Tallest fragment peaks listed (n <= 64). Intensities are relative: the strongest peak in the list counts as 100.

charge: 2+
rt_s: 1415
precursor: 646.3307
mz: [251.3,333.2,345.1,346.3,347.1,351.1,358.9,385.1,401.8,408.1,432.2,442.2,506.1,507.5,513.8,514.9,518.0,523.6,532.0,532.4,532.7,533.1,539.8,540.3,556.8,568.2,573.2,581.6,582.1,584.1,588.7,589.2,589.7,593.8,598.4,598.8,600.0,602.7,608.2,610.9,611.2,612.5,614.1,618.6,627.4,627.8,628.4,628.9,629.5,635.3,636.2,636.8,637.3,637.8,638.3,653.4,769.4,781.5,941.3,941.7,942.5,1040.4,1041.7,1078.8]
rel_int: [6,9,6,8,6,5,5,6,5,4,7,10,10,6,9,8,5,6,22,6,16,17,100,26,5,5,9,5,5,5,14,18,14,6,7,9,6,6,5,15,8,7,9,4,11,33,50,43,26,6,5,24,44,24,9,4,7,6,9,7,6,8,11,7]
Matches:
1) NVHGDQQAGPLR - confident, 99%
Modifications: none
Error: +3.1 ppm
Precursor neutral mass: 1290.647 Da
Explained peaks: 333.2 = b3-H2O, 351.1 = b3, 408.1 = b4, 442.2 = y4, 506.1 = b5-NH3, 539.8 = y10^2+, 589.2 = y11^2+, 637.3 = precursor-H2O^2+, 769.4 = y7, 941.3 = y9

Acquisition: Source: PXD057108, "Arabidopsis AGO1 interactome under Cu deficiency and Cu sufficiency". The origin of the sample is Arabidopsis thaliana. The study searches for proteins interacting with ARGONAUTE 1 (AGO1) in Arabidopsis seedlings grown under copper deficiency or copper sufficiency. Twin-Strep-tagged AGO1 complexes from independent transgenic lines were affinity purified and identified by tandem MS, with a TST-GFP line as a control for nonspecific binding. The sample: strain: Col-0; material: seedlings; time: 12 days growth; extract: Strep-Tactin affinity purification of TST-AGO1 complexes. Enzymatic digestion was performed using trypsin. The measurements used Orbitrap Fusion as the mass spectrometer and CID for fragmentation. The fragment scans are low resolution (about ±0.5 m/z).